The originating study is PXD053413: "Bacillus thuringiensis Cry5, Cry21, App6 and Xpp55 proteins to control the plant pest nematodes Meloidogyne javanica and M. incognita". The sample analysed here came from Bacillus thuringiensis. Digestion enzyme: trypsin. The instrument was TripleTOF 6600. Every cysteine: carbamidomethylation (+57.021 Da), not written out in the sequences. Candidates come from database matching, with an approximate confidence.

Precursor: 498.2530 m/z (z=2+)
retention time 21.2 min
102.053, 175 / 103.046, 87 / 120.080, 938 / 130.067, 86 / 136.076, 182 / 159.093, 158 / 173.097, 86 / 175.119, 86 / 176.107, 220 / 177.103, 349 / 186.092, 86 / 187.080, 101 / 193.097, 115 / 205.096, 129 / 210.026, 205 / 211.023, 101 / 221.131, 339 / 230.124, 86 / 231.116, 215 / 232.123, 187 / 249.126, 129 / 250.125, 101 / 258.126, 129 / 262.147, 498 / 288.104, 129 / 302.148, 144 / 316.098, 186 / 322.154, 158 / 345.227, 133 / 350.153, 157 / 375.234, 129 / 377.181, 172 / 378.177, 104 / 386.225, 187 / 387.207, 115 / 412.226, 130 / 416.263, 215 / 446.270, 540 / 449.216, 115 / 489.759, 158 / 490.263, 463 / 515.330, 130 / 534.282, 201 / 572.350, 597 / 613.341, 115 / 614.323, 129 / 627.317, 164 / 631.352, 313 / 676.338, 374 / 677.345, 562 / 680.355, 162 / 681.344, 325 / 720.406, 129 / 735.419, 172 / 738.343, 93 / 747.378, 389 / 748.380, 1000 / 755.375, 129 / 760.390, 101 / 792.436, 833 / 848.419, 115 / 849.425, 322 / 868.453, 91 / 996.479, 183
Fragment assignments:
- 175.119: y(1)+ +R
- 262.147: y(2)+ +S
- 377.181: y(3)+ +D
- 490.263: y(4)+ +L
- 676.338: y(5)+ +W
- 747.378: y(6)+ +A
- 848.419: y(7)+ +T
- 249.126: b(2)+ +FT
- 231.116: b(2)-H2O+
- 302.148: b(3)-H2O+
- 221.131: a(2)+
- 120.080: F immonium
- 159.093: W immonium
Proposed sequence: FTAWLDSR (high)
PTMs: none | Intensity explained: 27% | Backbone bonds with an ion: 7 of 7 | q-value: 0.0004 | Measured neutral mass: 994.491 Da | Residues whose order the peaks leave open: none